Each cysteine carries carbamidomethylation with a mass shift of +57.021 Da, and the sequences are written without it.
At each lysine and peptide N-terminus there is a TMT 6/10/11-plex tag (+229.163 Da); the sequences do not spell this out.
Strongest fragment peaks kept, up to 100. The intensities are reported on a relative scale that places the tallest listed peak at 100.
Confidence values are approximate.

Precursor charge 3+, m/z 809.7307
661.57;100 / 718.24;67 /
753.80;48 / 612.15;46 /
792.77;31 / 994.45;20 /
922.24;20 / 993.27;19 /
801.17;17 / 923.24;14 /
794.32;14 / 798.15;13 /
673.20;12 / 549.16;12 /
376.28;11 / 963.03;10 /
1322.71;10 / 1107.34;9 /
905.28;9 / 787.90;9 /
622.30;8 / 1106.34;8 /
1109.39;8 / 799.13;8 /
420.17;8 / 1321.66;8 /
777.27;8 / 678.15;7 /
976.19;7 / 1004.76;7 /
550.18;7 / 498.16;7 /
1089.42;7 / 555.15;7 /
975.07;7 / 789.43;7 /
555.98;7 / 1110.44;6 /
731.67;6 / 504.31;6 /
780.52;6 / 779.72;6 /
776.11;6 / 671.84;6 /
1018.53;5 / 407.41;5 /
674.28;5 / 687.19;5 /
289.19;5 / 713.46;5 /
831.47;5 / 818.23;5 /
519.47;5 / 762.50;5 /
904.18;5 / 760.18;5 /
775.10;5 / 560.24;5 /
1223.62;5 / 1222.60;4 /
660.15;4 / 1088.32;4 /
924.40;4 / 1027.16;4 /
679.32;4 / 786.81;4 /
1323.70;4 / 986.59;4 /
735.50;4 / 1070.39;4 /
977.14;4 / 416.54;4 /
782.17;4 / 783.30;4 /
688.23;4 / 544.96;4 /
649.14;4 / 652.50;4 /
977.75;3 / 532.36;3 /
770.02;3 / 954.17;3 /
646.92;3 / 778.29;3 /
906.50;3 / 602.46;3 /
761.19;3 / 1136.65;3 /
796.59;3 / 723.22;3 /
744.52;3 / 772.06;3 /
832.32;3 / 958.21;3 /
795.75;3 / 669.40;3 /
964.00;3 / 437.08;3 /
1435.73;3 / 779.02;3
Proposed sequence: CVALSAYDLVLAEDEEMNR
Confidence: confident, 99%
PTMs: only the fixed ones; Molecular formula: C100[13C]4H168N25[15N]O36S2; Theoretical neutral mass: 2426.1661 Da; Precursor error: +1.7 ppm; Share of listed intensity explained: 50%; Cleavages seen: 12 of 18; Observed mass: 2426.170 Da
Annotated peaks: 661.57 (b(10)(2+)) | 718.24 (b(11)(2+)) | 753.80 (b(12)(2+)) | 612.15 (b(9)(2+)) | 994.45 (b(7)) | 922.24 (y(7)) | 993.27 (y(8)) | 923.24 (y(7) M+1) | 673.20 (b(4)) | 549.16 (y(4)) | 905.28 (y(7)-NH3) | 1106.34 (y(9)) | 1109.39 (b(8)) | 420.17 (y(3)) | 1321.66 (b(10)) | 678.15 (y(5)) | 1110.44 (b(8) M+1) | 674.28 (b(4) M+1) | 831.47 (b(6)) | 560.24 (b(3)) | 1222.60 (b(9)) | 679.32 (y(5) M+1) | 832.32 (b(6) M+1)

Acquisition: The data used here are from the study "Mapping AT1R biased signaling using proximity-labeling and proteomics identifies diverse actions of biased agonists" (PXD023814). Species of origin: Homo sapiens. Conditions of this sample: material: cells (streptavidin-enriched proximity-labeled proteins); genotype: doxycycline-inducible AT1R-APEX overexpression; extract: biotin-streptavidin enrichment; method: TMT multiplexed labeling, Orbitrap. For digestion, trypsin was used. Fragmentation method: CID. Fragment m/z values are accurate only to about 0.5.